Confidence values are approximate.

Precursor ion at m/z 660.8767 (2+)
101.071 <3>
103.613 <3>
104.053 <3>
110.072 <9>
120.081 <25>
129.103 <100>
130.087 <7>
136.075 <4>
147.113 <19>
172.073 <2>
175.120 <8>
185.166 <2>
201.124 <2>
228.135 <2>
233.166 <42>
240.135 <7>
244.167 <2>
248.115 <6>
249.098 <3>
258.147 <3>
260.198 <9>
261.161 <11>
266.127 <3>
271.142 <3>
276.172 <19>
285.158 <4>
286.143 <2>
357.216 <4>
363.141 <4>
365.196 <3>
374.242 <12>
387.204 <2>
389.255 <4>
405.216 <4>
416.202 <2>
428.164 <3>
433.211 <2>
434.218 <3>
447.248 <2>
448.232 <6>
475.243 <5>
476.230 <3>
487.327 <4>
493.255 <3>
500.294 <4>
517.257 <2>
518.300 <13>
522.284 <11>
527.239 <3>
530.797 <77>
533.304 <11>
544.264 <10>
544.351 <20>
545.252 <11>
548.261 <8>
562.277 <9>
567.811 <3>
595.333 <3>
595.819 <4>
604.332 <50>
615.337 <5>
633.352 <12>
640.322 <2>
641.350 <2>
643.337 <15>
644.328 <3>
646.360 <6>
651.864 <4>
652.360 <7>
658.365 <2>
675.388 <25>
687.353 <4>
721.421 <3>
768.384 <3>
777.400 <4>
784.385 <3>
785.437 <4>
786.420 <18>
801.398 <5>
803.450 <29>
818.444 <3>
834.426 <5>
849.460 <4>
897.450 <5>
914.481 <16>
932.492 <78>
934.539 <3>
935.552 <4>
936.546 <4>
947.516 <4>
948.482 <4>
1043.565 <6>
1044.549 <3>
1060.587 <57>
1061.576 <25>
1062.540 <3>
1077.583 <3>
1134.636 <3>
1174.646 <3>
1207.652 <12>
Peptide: IFKEQMGLNLK
Confidence in the match: 99%
Modified residues: none | Chemical formula: C60H101N15O16S | Precursor mass error: +8.9 ppm | Cleavages seen: 10 of 10 | Source protein: GMP synthase [glutamine-hydrolyzing] subunit B (guaAB, Q6LYU3) | Residues: 70-80 | Observed mass: 1319.739 Da | Order not fixed by the main ion series: none
What each peak is: 101.071 [imm(Q)] | 104.053 [imm(M)] | 120.081 [imm(F)] | 129.103 [y1-H2O] | 130.087 [y1-NH3] | 147.113 [y1] | 228.135 [internal-LN] | 233.166 [a2] | 240.135 [internal-KE-H2O] | 258.147 [internal-KE] | 260.198 [y2] | 261.161 [b2] | 276.172 [internal-FK] | 285.158 [internal-GLN] | 357.216 [y3-NH3] | 374.242 [y3] | 387.204 [internal-FKE-H2O] | 389.255 [b3] | 405.216 [internal-FKE] | 416.202 [internal-MGLN] | 487.327 [y4] | 500.294 [b4-H2O] | 518.300 [b4] | 522.284 [y9-NH3++] | 530.797 [y9++] | 544.351 [y5] | 595.819 [y10-NH3++] | 604.332 [y10++] | 646.360 [b5] | 651.864 [precursor-H2O++] | 652.360 [precursor-NH3++] | 658.365 [y6-NH3] | 675.388 [y6] | 777.400 [b6] | 786.420 [y7-NH3] | 803.450 [y7] | 834.426 [b7] | 914.481 [y8-H2O] | 932.492 [y8] | 947.516 [b8] | 1043.565 [y9-NH3] | 1060.587 [y9] | 1207.652 [y10]

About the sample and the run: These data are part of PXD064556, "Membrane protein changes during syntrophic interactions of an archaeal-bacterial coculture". The study's record names Nitratidesulfovibrio vulgaris str. Hildenborough and Methanococcus maripaludis S2. Conditions of this sample: material: whole cells; medium: CCMA medium, anaerobic, 37 °C; time: stationary phase. The protease here was trypsin. Fragmentation: HCD; instrument: Orbitrap Exploris 480.